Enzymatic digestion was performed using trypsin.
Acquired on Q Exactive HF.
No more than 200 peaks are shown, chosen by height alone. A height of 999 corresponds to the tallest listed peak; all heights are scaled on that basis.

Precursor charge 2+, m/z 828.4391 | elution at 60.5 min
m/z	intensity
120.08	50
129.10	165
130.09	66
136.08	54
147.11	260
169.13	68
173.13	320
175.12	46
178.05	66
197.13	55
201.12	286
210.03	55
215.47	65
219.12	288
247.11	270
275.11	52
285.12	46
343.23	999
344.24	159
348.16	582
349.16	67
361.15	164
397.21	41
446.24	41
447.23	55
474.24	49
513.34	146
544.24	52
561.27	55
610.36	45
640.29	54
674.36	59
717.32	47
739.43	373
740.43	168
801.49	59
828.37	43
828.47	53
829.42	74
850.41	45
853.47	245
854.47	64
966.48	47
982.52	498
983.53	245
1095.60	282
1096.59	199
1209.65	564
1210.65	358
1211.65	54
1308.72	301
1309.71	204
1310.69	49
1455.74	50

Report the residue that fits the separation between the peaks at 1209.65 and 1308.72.
The gap is 99.07, which matches valine (V), residue mass 99.07.

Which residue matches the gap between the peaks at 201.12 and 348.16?
The spacing comes out at 147.04. That corresponds to methionine (M) with oxidation, residue mass 147.04.

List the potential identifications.
  TVM[Oxidation]VNIENPEGIPVK 99%

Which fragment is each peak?
129.10 [y1-H2O] | 130.09 [y1-NH3] | 147.11 [y1] | 169.13 [internal PV-CO] | 173.13 [a2] | 197.13 [internal PV] | 201.12 [b2] | 219.12 [internal VM[Oxidation]-CO] | 247.11 [internal VM[Oxidation]] | 343.23 [y3] | 344.24 [y3 iso1] | 348.16 [b3] | 349.16 [b3 iso1] | 361.15 [internal M[Oxidation]VN] | 447.23 [b4] | 474.24 [internal M[Oxidation]VNI] | 513.34 [y5] | 544.24 [b5-NH3] | 561.27 [b5] | 610.36 [b6-CH4SO] | 674.36 [b6] | 739.43 [y7] | 740.43 [y7 iso1] | 853.47 [y8] | 854.47 [y8 iso1] | 982.52 [y9] | 1095.60 [y10] | 1096.59 [y10 iso1] | 1209.65 [y11] | 1210.65 [y11 iso1] | 1211.65 [y11 iso2] | 1308.72 [y12] | 1455.74 [y13]

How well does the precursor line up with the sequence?
Expected m/z 828.4373; deviation +2.2 ppm.